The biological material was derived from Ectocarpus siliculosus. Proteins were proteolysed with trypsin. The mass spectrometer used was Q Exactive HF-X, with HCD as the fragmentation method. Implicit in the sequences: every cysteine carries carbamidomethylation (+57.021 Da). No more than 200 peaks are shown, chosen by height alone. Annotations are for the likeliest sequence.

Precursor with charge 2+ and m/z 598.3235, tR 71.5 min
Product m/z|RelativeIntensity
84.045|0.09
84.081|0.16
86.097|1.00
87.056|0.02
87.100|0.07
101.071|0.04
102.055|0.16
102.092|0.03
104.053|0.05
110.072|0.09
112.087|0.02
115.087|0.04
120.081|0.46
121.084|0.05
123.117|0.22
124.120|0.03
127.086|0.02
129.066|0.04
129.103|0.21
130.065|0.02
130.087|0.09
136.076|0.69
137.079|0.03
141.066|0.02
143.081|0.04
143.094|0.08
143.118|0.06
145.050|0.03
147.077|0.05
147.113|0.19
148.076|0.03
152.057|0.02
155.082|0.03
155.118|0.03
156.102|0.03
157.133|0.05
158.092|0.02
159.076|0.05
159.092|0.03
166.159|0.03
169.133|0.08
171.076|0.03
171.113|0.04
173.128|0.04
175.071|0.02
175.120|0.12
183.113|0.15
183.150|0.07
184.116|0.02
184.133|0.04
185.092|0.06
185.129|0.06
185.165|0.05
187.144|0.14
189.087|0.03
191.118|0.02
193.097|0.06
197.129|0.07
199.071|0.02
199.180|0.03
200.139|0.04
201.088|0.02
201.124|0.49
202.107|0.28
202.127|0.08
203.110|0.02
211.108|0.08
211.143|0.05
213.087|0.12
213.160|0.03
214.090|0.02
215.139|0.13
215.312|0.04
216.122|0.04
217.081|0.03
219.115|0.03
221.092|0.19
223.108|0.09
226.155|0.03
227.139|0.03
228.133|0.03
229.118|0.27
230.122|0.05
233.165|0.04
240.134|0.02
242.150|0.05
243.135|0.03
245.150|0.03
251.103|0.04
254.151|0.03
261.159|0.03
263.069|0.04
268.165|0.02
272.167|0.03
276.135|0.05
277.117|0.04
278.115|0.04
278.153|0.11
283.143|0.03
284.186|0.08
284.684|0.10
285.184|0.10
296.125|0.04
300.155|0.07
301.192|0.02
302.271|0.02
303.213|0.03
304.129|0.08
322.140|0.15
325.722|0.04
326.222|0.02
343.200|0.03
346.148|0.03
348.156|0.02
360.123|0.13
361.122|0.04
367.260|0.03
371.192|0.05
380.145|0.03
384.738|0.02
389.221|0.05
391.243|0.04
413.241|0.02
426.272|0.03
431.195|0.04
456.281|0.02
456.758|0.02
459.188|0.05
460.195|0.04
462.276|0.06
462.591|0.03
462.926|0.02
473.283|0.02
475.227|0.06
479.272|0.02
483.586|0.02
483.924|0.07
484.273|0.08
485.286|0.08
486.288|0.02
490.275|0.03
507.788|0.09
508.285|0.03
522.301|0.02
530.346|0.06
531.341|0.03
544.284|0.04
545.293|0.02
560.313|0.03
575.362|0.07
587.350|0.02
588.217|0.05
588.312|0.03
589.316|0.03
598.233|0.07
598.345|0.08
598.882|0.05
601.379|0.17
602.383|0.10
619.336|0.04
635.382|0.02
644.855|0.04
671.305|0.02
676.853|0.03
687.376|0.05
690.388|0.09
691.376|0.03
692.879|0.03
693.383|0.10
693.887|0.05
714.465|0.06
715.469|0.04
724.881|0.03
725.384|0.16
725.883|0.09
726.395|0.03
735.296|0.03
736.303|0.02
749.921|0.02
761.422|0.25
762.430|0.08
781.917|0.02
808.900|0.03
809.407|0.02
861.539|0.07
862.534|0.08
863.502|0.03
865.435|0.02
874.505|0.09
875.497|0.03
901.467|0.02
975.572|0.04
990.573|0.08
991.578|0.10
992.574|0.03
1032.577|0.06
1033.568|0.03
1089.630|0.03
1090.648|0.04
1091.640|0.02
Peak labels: 147.113 -> y1 +K, 278.153 -> y2 +M, 391.243 -> y3 +L, 462.276 -> y4 +A, 575.362 -> y5 +I, 690.388 -> y6 +D, 761.422 -> y7 +A, 874.505 -> y8 +L, 1032.577 -> y10 +GT, 221.092 -> b2 +YG, 322.140 -> b3 +T, 129.103 -> y1-H2O, 130.087 -> y1-NH3, 479.272 -> y9-H2O++, 507.788 -> y10-H2O++, 304.129 -> b3-H2O, 193.097 -> a2, 300.155 -> internal LAD, 343.200 -> internal GTLA, 371.192 -> internal ADIA, 413.241 -> internal LADI, 84.081 -> imm. K-NH3, 86.097 -> imm. L/I, 104.053 -> imm. M, 136.076 -> imm. Y, 87.100 -> imm. L/I iso1, 137.079 -> imm. Y iso1, 508.285 -> y10-H2O++ iso1, 762.430 -> y7 iso1
Plausible peptides:
1. YGTLADIALMK: very high, 99%
Mods: none; Elemental formula: C54H90N12O16S; Precursor mass error: +0.5 ppm; Cleavages seen: 10 of 10; Protein match: RRM domain-containing protein (Esi_0003_0286, D7FW71); Precursor neutral mass: 1194.632 Da